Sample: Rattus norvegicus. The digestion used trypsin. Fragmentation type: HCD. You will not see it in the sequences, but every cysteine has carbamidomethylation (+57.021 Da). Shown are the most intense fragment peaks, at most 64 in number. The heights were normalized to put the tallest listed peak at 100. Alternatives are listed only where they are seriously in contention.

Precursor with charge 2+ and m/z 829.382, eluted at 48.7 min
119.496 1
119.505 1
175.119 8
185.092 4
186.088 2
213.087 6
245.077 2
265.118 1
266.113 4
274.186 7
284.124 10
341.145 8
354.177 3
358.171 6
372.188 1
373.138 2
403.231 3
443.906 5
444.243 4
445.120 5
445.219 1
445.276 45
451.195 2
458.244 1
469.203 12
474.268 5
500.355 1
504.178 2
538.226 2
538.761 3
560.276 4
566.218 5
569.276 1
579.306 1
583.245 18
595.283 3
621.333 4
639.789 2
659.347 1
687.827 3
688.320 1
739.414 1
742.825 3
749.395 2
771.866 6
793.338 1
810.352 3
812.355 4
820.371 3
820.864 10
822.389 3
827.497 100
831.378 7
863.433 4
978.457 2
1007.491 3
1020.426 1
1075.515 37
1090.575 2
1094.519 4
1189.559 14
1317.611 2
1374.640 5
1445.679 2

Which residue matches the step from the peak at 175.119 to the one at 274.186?
The difference is 99.067, which corresponds to valine (V), residue mass 99.068.

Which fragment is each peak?
- 175.119: y1
- 274.186: y2
- 403.231: y3
- 474.268: y4
- 621.333: y5
- 749.395: y6
- 863.433: y7
- 978.457: y8
- 1075.515: y9
- 1189.559: y10
- 595.283: y10^2
- 1317.611: y11
- 1374.640: y12
- 687.827: y12^2
- 1445.679: y13
- 771.866: y14^2
- 213.087: b2
- 284.124: b3
- 341.145: b4
- 469.203: b5
- 583.245: b6
- 266.113: b3-18
- 451.195: b5-18
- 566.218: b6-17
- 185.092: a2
- 820.371: precursor-18^2
- 820.864: precursor-17^2
- 186.088: int(GQ)
- 354.177: int(PAGQ)

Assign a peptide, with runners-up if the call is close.
1. DPAGQNPDNQFAEVR, probability 99%

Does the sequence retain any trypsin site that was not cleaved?
Count: 0.

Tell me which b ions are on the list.
b2, b3, b4, b5 and b6.

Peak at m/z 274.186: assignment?
m/z 274.186 is labelled y2, which refers to the last 2 residues (VR), charge 1+.